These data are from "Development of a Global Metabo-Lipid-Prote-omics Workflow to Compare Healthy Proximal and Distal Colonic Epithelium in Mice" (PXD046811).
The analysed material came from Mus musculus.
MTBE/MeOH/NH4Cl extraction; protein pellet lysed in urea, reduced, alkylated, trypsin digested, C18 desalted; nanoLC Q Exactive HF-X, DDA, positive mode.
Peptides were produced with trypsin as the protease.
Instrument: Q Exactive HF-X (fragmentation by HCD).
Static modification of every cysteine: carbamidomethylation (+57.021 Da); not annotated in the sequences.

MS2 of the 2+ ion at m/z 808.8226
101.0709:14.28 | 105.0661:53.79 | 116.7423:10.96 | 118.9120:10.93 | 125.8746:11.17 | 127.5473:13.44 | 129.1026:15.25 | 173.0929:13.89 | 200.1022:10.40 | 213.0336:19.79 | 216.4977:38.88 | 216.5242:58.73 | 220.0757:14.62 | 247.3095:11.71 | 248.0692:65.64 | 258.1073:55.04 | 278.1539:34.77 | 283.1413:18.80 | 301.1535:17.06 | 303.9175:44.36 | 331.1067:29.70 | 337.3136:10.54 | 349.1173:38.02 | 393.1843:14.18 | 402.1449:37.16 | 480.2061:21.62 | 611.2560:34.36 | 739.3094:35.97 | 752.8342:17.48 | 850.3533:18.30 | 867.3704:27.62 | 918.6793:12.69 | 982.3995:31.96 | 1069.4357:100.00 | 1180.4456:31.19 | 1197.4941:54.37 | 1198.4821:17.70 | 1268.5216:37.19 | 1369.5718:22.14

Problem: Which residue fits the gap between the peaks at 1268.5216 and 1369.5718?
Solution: They sit 101.0502 apart, and that matches threonine (T) (residue mass 101.0477).

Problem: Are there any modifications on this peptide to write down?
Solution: The answer is no.

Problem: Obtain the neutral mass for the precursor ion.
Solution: That works out to 1615.631 Da: (m/z − 1.00728) × 2.

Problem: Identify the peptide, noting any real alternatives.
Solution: {"SCTAQSDQGAMSDMK": "99%"}

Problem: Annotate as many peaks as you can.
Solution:
101.0709 imm Q
129.1026 y1-H2O
173.0929 internal TA
200.1022 internal AQ
220.0757 a2
248.0692 b2
278.1539 y2
283.1413 internal TAQ-H2O
301.1535 internal TAQ
331.1067 b3-H2O
349.1173 b3
393.1843 y3
402.1449 b4-H2O
480.2061 y4
611.2560 y5
739.3094 y7
850.3533 y8-NH3
867.3704 y8
982.3995 y9
1069.4357 y10
1180.4456 y11-NH3
1197.4941 y11
1268.5216 y12
1369.5718 y13

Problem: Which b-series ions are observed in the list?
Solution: b2 and b3.